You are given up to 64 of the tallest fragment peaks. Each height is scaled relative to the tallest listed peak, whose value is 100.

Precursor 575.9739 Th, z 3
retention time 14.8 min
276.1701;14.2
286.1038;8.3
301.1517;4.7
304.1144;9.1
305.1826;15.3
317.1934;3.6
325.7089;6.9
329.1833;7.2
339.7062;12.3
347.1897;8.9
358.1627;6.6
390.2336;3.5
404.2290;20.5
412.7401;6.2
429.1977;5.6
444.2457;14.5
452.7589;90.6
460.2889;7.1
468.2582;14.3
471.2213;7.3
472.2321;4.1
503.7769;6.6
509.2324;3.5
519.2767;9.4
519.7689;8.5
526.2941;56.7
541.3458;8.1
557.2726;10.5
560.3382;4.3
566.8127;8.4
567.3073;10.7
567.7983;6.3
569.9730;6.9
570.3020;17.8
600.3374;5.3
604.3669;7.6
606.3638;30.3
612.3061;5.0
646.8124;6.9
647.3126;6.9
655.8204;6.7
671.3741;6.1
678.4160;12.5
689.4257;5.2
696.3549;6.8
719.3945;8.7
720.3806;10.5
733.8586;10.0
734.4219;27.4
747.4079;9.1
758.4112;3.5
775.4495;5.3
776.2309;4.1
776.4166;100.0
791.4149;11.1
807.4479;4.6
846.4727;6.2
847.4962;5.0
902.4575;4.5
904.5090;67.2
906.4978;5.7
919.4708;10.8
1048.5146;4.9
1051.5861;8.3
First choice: RLGITHEQAC[+57.0215]GSVGLK
Assignment confidence: 99%
Modifications: carbamidomethylation on C10 | Calculated mass: 1724.8992 Da | Precursor error: +0.4 ppm | Share of listed intensity explained: 24% | Protein's organism: Myxococcus xanthus | Neutral mass: 1724.900 Da
Fragment matches: [(301.1517, "GSVG internal"), (339.7062, "b6 2+"), (404.2290, "b7 2+"), (468.2582, "b8 2+"), (503.7769, "b9 2+"), (541.3458, "b5"), (560.3382, "y6"), (569.9730, "p-H2O 3+"), (570.3020, "p-NH3 3+"), (612.3061, "b11 2+"), (646.8124, "b12-H2O 2+"), (647.3126, "b12-NH3 2+"), (655.8204, "b12 2+"), (678.4160, "b6"), (696.3549, "b13-H2O 2+"), (720.3806, "y7"), (733.8586, "b14 2+"), (791.4149, "y8"), (807.4479, "b7"), (902.4575, "y9-NH3"), (919.4708, "y9"), (1048.5146, "y10")]
Likely co-fragmented peptide: VFKGDSLVASK, charge 2, m/z 575.83; its peaks: y3 305.1826, y6 604.3669, y7 719.3945, b7 747.4079, y8 776.4166, b8 846.4727, y9 904.5090, y10 1051.5861

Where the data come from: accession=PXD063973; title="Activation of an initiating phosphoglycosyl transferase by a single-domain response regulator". Biological source: Myxococcus xanthus DK 1622. Sample details: strain: DK1622 background; material: cells. The protease here was trypsin. Instrument: Orbitrap Exploris 480 (fragmentation by HCD).